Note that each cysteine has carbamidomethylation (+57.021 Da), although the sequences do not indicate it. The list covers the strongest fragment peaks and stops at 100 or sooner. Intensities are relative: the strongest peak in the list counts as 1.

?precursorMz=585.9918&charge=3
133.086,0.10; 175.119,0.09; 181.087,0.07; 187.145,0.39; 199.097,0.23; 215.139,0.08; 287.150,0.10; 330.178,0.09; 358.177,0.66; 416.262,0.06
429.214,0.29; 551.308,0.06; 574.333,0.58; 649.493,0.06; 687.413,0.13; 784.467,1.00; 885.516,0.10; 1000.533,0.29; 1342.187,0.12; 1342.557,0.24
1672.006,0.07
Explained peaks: 175.119 is y1 +R; 416.262 is y3 +LQ; 574.333 is y5 +SA; 687.413 is y6 +L; 784.467 is y7 +P; 885.516 is y8 +T; 358.177 is b3 +[Gln->pyro-Glu]-QFV; 429.214 is b4 +A; 330.178 is a3; 187.145 is internal IT-CO; 215.139 is internal IT
Sequence: [Gln->pyro-Glu]-QFVAITLDTPLSALQR (firm)
Chemical formula: C80H130N20O24 | Mass error: -1.8 ppm | Neutral mass: 1754.954 Da | Stretches of unproven order: Q1-V3, I5-D8, S12-A13, L14-Q15

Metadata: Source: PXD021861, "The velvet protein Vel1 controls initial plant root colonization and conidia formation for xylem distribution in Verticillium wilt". The sample is from Verticillium dahliae JR2. Conditions of this sample: strain: JR2; material: mycelium; medium: potato dextrose medium; time: 72 h growth; extract: GFP-Trap affinity pull-down. Proteins were cut into peptides with trypsin. Mass spectrometer used: Q Exactive HF. Peaks come from MaxQuant's processed lists, in which most multiply charged fragments are given as 1+.